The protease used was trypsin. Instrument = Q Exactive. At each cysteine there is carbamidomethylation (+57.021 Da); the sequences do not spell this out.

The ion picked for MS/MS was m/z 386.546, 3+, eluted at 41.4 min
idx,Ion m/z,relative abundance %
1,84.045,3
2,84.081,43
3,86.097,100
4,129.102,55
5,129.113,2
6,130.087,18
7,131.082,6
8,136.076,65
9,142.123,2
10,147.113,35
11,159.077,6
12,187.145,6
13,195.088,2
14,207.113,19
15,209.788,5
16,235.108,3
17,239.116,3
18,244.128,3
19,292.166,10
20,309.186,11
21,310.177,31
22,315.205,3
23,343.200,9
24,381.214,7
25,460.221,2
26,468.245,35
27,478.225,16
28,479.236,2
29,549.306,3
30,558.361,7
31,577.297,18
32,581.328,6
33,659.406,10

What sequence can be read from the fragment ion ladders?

At charge 3+, a precursor m/z of 386.546 gives a neutral mass of 1156.616 Da.

For the y series, read from the C-terminus and start from water plus a proton (19.018):
y1 147.113: +128.095 = K
y2 310.177: +163.064 = Y
y3 381.214: +71.037 = A
y4 468.245: +87.031 = S
y5 581.328: +113.083 = L/I
Final y -> MH+: 576.30 = unidentified residues

Start at 1.007 (a proton) and follow the b series from the N-terminus:
b2 235.108: +234.101 = maybe A + Y, or F + S, or H + P; order not shown
b4 478.225: +243.117 = maybe D + K, or G + W, or R + S; order not shown
b5 577.297: +99.072 = V

Putting the steps together: {234.101}{243.117}VLSAYK. This is not a full sequence. Mass does not tell L from I, so L stands for either.

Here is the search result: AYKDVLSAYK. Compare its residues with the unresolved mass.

234.101 = AY (calculated 234.100)
243.117 = KD (calculated 243.122)
Peptide mass: 1156.613 Da (calculated).

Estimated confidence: 0.99
What each peak is:
84.08 K-NH3 immonium
86.10 L/I immonium
129.10 y1-H2O
130.09 y1-NH3
131.08 int SA-CO
136.08 Y immonium
147.11 y1
159.08 int SA
207.11 a2
235.11 b2
244.13 int KD
292.17 y2-H2O
310.18 y2
343.20 int KDV
381.21 y3
460.22 b4-H2O
468.25 y4
478.23 b4
549.31 a5
577.30 b5
581.33 y5